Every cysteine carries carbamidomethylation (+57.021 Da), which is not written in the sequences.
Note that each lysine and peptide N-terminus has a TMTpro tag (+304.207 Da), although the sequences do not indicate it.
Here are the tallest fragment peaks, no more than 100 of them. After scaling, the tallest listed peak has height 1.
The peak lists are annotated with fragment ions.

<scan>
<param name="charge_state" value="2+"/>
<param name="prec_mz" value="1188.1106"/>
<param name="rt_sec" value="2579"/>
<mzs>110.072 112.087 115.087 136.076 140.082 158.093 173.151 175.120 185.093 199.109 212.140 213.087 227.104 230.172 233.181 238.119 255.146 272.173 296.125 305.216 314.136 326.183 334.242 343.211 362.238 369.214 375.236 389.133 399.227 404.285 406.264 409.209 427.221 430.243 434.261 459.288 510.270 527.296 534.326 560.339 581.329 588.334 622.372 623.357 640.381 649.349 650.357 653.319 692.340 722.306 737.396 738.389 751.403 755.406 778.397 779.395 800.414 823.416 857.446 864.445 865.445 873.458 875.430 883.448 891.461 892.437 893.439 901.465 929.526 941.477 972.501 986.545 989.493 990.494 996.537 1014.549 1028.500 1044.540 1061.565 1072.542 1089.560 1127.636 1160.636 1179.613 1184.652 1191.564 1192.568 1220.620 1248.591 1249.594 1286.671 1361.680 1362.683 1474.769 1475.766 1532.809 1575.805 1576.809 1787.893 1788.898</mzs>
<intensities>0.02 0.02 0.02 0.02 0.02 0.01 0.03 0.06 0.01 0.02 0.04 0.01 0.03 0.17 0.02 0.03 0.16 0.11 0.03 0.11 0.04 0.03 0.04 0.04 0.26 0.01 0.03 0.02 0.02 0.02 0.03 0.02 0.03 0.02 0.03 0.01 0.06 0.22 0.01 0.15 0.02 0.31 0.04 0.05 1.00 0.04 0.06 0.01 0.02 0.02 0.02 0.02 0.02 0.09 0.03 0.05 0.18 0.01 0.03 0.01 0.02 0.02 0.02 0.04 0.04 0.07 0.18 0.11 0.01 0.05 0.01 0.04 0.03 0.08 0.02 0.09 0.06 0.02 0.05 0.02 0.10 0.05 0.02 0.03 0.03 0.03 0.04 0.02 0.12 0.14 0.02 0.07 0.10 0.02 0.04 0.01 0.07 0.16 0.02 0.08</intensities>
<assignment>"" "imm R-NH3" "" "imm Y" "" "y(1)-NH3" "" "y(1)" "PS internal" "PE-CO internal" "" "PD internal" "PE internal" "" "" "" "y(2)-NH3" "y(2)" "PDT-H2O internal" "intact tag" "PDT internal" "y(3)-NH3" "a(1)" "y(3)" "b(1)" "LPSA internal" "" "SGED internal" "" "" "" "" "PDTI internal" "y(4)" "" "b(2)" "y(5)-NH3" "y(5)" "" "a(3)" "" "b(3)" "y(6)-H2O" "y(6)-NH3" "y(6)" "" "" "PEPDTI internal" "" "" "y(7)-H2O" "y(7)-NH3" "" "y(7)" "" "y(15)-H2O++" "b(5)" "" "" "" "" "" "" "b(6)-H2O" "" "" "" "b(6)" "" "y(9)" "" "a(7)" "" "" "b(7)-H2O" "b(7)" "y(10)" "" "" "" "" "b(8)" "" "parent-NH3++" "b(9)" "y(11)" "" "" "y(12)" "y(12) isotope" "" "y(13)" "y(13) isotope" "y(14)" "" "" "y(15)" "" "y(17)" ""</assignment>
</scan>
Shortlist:
  GPEPDTIIGYSGEDLPSAPR, probability 0.99
PTMs: only the fixed ones
Chemical formula: C98[13C]7H164N24[15N]2O36
Calculated monoisotopic mass: 2374.1977 Da
Precursor error: +3.8 ppm
Cleavages seen: 17 of 19
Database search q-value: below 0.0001
From protein: Neurofascin (Nfasc, Q810U3)
Protein positions: 810-829
Organism: Mus musculus
Observed mass: 2374.207 Da
Residues the ladder does not order: P4-D5, G12-E13

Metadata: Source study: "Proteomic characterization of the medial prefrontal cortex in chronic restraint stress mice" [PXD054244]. Sample from Mus musculus. Experimental condition: material: medial prefrontal cortex. Enzyme: trypsin. Acquisition was done on Orbitrap Fusion Lumos.